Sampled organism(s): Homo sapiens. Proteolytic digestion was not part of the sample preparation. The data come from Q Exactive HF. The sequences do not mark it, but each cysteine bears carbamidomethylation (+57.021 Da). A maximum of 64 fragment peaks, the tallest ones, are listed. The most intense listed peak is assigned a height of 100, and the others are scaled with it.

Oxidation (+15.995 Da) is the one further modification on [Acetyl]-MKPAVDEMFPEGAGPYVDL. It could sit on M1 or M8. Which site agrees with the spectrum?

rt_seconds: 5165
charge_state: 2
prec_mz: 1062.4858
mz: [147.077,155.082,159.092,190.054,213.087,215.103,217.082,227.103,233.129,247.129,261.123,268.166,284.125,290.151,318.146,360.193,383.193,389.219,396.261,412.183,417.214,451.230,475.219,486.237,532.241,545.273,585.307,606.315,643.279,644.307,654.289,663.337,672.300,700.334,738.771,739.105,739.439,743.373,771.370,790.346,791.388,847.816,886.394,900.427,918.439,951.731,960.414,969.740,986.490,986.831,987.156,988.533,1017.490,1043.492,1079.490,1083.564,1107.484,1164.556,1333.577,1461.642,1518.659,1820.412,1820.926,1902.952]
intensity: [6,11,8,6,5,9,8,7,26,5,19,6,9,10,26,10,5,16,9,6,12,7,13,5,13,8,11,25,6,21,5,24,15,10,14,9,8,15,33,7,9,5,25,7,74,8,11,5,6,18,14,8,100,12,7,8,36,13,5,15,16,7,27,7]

The modification sits at M1, so the peptide is [Acetyl]-M[Oxidation]KPAVDEMFPEGAGPYVDL. Ion(s) b2 at 318.146, b5 at 585.307 and b6 at 700.334: match for M1, no match for M8.

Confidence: very strong
Explained peaks:
- 190.054: b1
- 247.129: y2
- 268.166: int(PAV)
- 284.125: int(PEG)
- 290.151: a2
- 318.146: b2
- 360.193: int(PYV)
- 383.193: int(PAVD)
- 396.261: int(KPAV)
- 412.183: int(PEGAG)
- 417.214: int(GPYV)
- 475.219: int(PYVD)
- 486.237: b4
- 585.307: b5
- 606.315: y5
- 643.279: int(PAVDEM)
- 663.337: y6
- 700.334: b6
- 791.388: y8
- 960.414: b8
- 1017.490: y10
- 1043.492: b9-CH4SO
- 1079.490: a9
- 1107.484: b9
- 1164.556: y11
- 1333.577: b11
- 1461.642: b13
- 1518.659: b14